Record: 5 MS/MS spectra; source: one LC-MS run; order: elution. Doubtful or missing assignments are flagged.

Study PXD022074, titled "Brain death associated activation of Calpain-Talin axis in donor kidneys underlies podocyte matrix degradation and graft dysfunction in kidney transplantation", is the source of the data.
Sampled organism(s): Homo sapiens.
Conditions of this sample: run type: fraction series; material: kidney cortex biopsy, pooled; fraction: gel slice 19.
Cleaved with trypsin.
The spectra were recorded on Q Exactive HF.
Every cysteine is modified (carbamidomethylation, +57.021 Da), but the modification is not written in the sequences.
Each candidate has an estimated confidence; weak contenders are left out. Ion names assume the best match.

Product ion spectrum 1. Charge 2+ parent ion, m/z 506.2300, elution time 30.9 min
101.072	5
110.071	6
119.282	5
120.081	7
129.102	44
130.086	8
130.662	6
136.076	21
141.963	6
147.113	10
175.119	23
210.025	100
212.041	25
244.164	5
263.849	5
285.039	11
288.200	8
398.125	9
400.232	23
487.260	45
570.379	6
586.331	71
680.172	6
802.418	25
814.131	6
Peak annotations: -
Possible peptides: not identified

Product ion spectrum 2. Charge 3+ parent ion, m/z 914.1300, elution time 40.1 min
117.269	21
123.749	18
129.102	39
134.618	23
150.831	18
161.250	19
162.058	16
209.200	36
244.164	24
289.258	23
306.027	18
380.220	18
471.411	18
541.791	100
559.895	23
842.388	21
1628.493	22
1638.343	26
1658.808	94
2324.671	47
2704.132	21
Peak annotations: -
Possible peptides: none found

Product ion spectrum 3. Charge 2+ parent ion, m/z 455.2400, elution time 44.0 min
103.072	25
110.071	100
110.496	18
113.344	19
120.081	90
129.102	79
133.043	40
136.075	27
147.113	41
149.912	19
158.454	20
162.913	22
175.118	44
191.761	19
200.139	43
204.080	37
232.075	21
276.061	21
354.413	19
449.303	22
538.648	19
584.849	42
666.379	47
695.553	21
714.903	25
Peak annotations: -
Possible peptides: unidentified

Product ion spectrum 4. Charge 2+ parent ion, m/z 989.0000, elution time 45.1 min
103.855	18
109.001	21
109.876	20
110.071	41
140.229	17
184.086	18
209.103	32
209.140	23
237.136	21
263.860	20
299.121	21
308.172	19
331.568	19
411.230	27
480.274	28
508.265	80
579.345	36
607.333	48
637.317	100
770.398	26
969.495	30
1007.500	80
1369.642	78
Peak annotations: -
Possible peptides: no reliable match

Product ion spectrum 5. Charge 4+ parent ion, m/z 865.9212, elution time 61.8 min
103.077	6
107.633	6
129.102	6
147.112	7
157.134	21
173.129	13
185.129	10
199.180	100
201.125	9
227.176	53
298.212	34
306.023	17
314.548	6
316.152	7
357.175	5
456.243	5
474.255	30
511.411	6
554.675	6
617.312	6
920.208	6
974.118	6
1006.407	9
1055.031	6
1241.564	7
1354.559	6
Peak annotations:
199.180: a2
227.176: b2
298.212: b3
474.255: y4
157.134: int. IA-CO
173.129: int. LS-CO
185.129: int. IA
1006.407: y8
201.125: int. LS
147.112: y1
316.152: int. SID
129.102: y1-H2O
1354.559: y11
456.243: y4-H2O
Possible peptides:
1) LIALSIDSVEDHLAWSKDINAYNCEEPTEK 60%